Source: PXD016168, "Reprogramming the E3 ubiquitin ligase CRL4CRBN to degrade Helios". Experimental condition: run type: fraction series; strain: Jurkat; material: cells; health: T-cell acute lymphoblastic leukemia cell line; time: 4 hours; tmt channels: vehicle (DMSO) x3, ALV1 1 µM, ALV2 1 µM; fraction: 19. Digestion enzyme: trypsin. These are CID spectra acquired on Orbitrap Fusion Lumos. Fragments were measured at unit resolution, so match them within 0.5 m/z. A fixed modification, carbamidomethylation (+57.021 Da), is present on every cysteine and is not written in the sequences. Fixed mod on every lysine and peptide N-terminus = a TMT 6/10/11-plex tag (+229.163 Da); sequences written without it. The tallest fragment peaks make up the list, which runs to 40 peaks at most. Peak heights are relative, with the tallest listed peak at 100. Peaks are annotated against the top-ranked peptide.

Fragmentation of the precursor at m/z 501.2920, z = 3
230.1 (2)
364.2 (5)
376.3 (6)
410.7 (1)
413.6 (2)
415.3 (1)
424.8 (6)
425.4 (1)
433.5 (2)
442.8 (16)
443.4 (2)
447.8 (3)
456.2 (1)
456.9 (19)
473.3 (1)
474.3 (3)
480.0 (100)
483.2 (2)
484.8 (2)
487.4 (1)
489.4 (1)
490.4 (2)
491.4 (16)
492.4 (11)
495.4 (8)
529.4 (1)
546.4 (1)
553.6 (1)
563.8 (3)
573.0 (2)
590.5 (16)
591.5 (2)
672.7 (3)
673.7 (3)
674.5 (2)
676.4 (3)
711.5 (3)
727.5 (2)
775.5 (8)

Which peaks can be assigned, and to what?
364.2 y4++
376.3 y1
447.8 b5-H2O++
456.9 b5++
474.3 y2-NH3
491.4 y2
495.4 parent-H2O+++
563.8 b7++
590.5 y3
591.5 y3 13C
676.4 b3
727.5 y4
775.5 b4

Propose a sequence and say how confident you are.
1. WLM(+15.99)VHVDK: 99%

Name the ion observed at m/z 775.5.
Ion b4 is the peak at m/z 775.5: the first 4 residues (WLMV), charge 1+.

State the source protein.
Ubiquitin carboxyl-terminal hydrolase 47 (USP47, Q96K76), residues 1051 to 1058.

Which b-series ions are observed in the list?
b3, b4, b5 and b7.